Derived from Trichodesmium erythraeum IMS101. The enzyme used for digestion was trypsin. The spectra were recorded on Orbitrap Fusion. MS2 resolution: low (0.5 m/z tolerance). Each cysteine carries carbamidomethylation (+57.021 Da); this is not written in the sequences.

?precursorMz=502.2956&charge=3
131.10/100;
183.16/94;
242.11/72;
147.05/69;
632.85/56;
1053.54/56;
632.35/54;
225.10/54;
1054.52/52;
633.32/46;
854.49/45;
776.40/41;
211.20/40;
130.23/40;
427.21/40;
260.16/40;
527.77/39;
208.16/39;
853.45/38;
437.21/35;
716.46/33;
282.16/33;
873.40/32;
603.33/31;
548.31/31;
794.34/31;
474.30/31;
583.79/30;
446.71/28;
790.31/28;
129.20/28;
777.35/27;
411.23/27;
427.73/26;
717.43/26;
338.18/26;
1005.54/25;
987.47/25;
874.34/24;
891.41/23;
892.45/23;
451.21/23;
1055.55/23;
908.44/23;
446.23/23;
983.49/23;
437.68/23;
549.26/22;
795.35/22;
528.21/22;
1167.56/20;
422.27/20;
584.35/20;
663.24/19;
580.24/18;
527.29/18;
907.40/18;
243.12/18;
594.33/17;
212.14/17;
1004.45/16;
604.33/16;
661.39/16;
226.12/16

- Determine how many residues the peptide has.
  13 amino acid residues.

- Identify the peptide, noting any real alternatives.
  {"LQPLAEHLETLLK": 0.99}

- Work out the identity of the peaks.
  y1	147.05
b2-NH3	225.10
b2	242.11
y2	260.16
y11³⁺	422.27
y7²⁺	427.21
y4	474.30
y9²⁺	527.77
y10²⁺	583.79
y5	603.33
y5 iso1	604.33
y11²⁺	632.85
y6	716.46
y7	853.45
y9	1053.54

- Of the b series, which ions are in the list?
  b2.

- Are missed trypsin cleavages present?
  The peptide contains none.

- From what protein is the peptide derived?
  Phosphonate ABC transporter, periplasmic phosphonate-binding protein (Tery_4153, Q10X64), residues 73 to 85.

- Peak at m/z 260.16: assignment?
  The signal at m/z 260.16 corresponds to y2, namely the last 2 residues (LK), charge 1+.